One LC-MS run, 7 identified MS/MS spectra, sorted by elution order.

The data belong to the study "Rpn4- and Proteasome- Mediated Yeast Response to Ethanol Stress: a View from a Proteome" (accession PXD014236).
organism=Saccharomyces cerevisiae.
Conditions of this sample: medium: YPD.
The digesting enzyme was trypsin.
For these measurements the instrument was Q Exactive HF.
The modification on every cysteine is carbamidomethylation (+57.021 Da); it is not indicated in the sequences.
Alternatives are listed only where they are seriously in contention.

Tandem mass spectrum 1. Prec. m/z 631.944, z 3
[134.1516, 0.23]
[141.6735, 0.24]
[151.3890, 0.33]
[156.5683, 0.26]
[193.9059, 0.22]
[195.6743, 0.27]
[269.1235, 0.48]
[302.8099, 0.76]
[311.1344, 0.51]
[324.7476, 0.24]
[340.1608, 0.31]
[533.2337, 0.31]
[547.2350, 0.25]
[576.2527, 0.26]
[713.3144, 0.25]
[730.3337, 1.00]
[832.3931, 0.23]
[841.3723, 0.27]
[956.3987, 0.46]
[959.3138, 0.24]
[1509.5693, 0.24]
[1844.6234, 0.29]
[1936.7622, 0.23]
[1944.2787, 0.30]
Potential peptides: {"(pyro)-QAQQHHQDHAPGNAEDK": 0.90}
Formula: C77H112N28O29; Calculated mass: 1892.8150 Da; Matched intensity: 47%; Backbone bonds with an ion: 7 of 16; Observed mass: 1892.810 Da
Assignments:
* 269.1235 = int. PGN
* 311.1344 = b3
* 340.1608 = int. APGN
* 547.2350 = b9 2+
* 576.2527 = b5
* 713.3144 = b6
* 730.3337 = y7
* 841.3723 = b7
* 956.3987 = b8

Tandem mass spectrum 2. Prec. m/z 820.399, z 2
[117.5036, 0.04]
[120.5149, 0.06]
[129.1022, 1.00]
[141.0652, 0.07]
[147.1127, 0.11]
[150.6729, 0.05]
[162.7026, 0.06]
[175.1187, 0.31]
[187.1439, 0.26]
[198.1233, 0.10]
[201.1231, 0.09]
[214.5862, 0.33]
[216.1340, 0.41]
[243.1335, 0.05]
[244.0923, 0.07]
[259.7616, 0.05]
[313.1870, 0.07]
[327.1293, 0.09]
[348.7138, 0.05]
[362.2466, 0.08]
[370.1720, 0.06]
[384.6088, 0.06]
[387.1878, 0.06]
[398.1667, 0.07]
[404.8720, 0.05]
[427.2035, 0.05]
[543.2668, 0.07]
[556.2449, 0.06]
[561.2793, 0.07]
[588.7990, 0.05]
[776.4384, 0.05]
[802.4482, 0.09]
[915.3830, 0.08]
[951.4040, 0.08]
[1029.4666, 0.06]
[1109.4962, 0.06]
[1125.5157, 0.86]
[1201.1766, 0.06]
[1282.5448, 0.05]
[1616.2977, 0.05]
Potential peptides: {"ADLSKPITEEEHDR": 0.90}
Formula: C68H110N20O27; Calculated mass: 1638.7849 Da; Matched intensity: 28%; Backbone bonds with an ion: 6 of 13; Observed mass: 1638.783 Da
Assignments:
* 175.1187 = y1
* 313.1870 = int. SKP
* 387.1878 = b4
* 427.2035 = y3
* 556.2449 = y4
* 915.3830 = y7
* 1125.5157 = y9

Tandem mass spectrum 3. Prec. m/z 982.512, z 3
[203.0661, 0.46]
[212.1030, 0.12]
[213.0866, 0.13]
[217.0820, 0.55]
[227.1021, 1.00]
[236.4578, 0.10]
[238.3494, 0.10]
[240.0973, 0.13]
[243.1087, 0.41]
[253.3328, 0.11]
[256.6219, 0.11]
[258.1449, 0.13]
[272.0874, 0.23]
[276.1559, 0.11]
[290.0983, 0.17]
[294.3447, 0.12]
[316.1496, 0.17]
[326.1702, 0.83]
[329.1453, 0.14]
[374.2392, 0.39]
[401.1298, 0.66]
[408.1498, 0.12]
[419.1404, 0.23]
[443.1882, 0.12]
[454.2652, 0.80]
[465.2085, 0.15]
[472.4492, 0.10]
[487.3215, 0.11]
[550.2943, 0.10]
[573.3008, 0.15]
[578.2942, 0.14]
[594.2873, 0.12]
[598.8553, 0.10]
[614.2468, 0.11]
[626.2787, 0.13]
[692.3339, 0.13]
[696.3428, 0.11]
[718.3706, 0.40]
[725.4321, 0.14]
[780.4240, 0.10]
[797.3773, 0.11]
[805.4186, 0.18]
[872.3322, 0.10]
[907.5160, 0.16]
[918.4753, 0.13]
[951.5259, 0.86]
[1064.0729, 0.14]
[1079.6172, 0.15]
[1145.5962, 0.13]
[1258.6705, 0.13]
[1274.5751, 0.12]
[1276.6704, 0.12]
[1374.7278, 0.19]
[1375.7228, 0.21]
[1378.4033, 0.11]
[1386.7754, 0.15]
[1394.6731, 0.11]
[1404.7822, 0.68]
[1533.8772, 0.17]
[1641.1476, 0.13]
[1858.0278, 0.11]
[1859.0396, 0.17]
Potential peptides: {"SDSEVNQEAKPEVKPEVKPETHINLK": 0.90}
Formula: C127H209N35O45; Calculated mass: 2944.5142 Da; Matched intensity: 52%; Backbone bonds with an ion: 10 of 25; Observed mass: 2944.514 Da
Assignments:
* 203.0661 = b2
* 272.0874 = b3-H2O
* 290.0983 = b3
* 316.1496 = int. SEV
* 326.1702 = int. PEV
* 329.1453 = int. QEA
* 374.2392 = y3
* 401.1298 = b4-H2O
* 419.1404 = b4
* 443.1882 = int. NQEA
* 454.2652 = int. KPEV
* 465.2085 = int. PETH
* 487.3215 = y4
* 578.2942 = int. PETHI
* 614.2468 = b6-H2O
* 692.3339 = int. PETHIN
* 725.4321 = y6
* 872.3322 = b8-NH3
* 951.5259 = y8
* 1079.6172 = y9
* 1386.7754 = y12-H2O
* 1404.7822 = y12
* 1858.0278 = y16
* 1859.0396 = y16 iso1

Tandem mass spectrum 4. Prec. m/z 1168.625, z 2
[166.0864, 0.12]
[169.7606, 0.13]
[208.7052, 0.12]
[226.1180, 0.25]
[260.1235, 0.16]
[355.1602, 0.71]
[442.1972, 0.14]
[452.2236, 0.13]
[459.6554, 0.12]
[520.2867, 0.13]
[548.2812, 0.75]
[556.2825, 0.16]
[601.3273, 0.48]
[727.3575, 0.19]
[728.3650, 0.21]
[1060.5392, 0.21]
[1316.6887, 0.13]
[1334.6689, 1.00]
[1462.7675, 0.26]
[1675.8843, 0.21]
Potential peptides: {"IPAEHLNVKPLEEQHPLESR": 0.90}
Formula: C103H166N30O32; Calculated mass: 2335.2284 Da; Matched intensity: 50%; Backbone bonds with an ion: 5 of 19; Observed mass: 2335.235 Da
Assignments:
* 520.2867 = a5
* 548.2812 = b5
* 601.3273 = y5
* 1334.6689 = y11
* 1462.7675 = y12
* 1675.8843 = y14

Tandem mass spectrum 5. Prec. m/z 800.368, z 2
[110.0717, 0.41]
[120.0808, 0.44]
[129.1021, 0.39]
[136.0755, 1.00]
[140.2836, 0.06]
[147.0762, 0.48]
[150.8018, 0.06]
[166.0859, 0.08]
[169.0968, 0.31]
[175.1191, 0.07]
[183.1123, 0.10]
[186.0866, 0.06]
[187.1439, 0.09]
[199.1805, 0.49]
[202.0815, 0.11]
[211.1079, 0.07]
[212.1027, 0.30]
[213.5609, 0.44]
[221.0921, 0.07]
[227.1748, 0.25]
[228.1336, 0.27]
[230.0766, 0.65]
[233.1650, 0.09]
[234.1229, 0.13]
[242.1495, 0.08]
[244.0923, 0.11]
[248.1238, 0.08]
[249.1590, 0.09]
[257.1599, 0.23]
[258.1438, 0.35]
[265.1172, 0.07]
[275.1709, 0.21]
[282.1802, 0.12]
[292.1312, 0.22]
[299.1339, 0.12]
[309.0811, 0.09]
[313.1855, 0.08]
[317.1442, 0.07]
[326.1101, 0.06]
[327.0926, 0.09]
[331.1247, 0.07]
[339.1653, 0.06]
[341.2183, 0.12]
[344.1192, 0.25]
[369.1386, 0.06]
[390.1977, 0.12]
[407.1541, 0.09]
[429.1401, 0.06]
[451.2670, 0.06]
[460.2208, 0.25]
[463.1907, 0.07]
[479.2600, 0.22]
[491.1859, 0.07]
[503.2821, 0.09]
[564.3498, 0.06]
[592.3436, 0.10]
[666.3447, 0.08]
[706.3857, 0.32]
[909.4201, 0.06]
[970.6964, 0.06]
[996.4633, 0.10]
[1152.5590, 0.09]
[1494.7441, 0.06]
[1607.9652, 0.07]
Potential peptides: {"DNNFLSNEYLDQK": 0.99}
Formula: C69H102N18O26; Calculated mass: 1598.7213 Da; Matched intensity: 40%; Backbone bonds with an ion: 8 of 12; Observed mass: 1598.721 Da
Assignments:
* 120.0808 = immonium F
* 129.1021 = y1-H2O
* 136.0755 = immonium Y
* 202.0815 = a2
* 230.0766 = b2
* 257.1599 = y2-H2O
* 258.1438 = y2-NH3
* 275.1709 = y2
* 326.1101 = b3-H2O
* 327.0926 = b3-NH3
* 331.1247 = int. SNE
* 344.1192 = b3
* 390.1977 = y3
* 407.1541 = int. NEY
* 463.1907 = a4
* 491.1859 = b4
* 503.2821 = y4
* 666.3447 = y5
* 996.4633 = y8

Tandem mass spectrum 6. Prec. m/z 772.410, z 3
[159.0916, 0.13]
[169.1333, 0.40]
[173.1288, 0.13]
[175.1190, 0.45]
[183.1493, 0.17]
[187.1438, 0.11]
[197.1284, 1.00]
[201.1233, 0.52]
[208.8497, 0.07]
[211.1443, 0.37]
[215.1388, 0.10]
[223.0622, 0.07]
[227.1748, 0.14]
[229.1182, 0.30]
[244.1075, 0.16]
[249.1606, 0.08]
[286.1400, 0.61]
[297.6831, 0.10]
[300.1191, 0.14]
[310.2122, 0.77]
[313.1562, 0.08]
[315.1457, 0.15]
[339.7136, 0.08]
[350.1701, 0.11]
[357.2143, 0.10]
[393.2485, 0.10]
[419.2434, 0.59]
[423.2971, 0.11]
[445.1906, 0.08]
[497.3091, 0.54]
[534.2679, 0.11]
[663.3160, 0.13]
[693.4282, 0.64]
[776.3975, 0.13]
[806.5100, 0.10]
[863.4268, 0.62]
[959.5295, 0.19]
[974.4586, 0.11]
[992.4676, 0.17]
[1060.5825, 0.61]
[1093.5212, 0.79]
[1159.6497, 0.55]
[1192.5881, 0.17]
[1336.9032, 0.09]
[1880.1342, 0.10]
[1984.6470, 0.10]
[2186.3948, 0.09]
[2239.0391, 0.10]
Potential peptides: {"TAKPVPVITSEVTESLEDMIR": 0.99}
Formula: C100H171N25O35S; Calculated mass: 2314.2090 Da; Matched intensity: 45%; Backbone bonds with an ion: 13 of 20; Observed mass: 2314.208 Da
Assignments:
* 175.1190 = y1
* 249.1606 = b5 2+
* 297.6831 = b6 2+
* 310.2122 = int. PVI
* 393.2485 = int. PVPV
* 419.2434 = y3
* 445.1906 = int. SLED
* 497.3091 = b5
* 534.2679 = y4
* 663.3160 = y5
* 693.4282 = b7
* 776.3975 = y6
* 806.5100 = b8
* 863.4268 = y7
* 974.4586 = y8-H2O
* 992.4676 = y8
* 1093.5212 = y9
* 1192.5881 = y10

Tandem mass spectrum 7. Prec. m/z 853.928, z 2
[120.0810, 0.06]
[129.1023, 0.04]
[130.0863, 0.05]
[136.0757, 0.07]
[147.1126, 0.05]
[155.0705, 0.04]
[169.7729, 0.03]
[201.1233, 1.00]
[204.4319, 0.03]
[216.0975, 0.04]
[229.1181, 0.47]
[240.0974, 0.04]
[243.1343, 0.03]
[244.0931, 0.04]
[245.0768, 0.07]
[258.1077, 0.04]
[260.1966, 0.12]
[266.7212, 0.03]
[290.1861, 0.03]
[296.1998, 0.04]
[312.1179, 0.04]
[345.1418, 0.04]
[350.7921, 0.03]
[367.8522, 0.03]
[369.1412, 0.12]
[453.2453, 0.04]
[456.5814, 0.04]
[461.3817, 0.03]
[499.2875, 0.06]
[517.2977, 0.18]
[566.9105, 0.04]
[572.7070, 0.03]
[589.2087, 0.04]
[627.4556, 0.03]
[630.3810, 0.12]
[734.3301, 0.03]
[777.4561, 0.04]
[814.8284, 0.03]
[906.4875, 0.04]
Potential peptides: {"DILDETNEFLEQLK": 0.99}
Formula: C75H119N17O28; Calculated mass: 1705.8410 Da; Matched intensity: 76%; Backbone bonds with an ion: 7 of 13; Observed mass: 1705.841 Da
Assignments:
* 120.0810 = immonium F
* 129.1023 = y1-H2O
* 130.0863 = y1-NH3
* 147.1126 = y1
* 201.1233 = a2
* 216.0975 = int. TN
* 229.1181 = b2
* 240.0974 = int. EQ-H2O
* 243.1343 = int. LE
* 244.0931 = int. NE
* 245.0768 = int. DE
* 258.1077 = int. EQ
* 260.1966 = y2
* 345.1418 = int. ETN
* 499.2875 = y4-H2O
* 517.2977 = y4
* 630.3810 = y5
* 777.4561 = y6
* 906.4875 = y7